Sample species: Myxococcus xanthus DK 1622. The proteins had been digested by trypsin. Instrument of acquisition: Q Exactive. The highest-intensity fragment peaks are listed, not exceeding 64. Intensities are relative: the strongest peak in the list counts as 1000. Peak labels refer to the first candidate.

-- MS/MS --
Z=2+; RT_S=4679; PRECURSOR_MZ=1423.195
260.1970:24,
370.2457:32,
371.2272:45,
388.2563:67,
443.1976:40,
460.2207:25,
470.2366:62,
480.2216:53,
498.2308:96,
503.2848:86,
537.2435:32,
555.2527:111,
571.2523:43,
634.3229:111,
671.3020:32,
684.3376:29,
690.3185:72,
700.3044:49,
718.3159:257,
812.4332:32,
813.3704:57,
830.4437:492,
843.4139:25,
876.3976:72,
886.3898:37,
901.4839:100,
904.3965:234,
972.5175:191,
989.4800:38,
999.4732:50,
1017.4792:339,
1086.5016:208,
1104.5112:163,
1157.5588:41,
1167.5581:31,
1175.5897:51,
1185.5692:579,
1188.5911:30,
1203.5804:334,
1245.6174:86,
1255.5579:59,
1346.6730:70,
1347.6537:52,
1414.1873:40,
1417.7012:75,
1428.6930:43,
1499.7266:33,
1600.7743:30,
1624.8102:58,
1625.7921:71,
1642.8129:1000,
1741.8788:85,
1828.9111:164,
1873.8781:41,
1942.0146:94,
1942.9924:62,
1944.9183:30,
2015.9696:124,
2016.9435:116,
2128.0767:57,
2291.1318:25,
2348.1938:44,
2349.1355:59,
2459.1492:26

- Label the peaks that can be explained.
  {"y2": 260.1970, "y3-H2O": 370.2457, "y3-NH3": 371.2272, "y3": 388.2563, "internal PVMD": 443.1976, "a5": 470.2366, "b5-H2O": 480.2216, "b5": 498.2308, "y4": 503.2848, "b6-H2O": 537.2435, "b6": 555.2527, "internal PVMDQ": 571.2523, "y5": 634.3229, "internal PVMDQL": 684.3376, "a7": 690.3185, "b7-H2O": 700.3044, "b7": 718.3159, "y7-H2O": 812.4332, "y7": 830.4437, "a8": 876.3976, "b8-H2O": 886.3898, "y8": 901.4839, "b8": 904.3965, "y9": 972.5175, "a9": 989.4800, "b9-H2O": 999.4732, "b9": 1017.4792, "b10-H2O": 1086.5016, "b10": 1104.5112, "a11": 1175.5897, "b11-H2O": 1185.5692, "y11": 1188.5911, "b11": 1203.5804, "y12": 1245.6174, "y13": 1346.6730, "parent-H2O++": 1414.1873, "y14": 1417.7012, "b13": 1428.6930, "b14": 1499.7266, "b15": 1600.7743, "y16-H2O": 1624.8102, "y16-NH3": 1625.7921, "y16": 1642.8129, "y17": 1741.8788, "y18": 1828.9111, "b18": 1873.8781, "b19": 1944.9183, "y20": 2128.0767, "y21": 2291.1318}

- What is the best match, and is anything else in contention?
  * TASTHGYWLSVPQATGTDAAPVMDQLK, 99%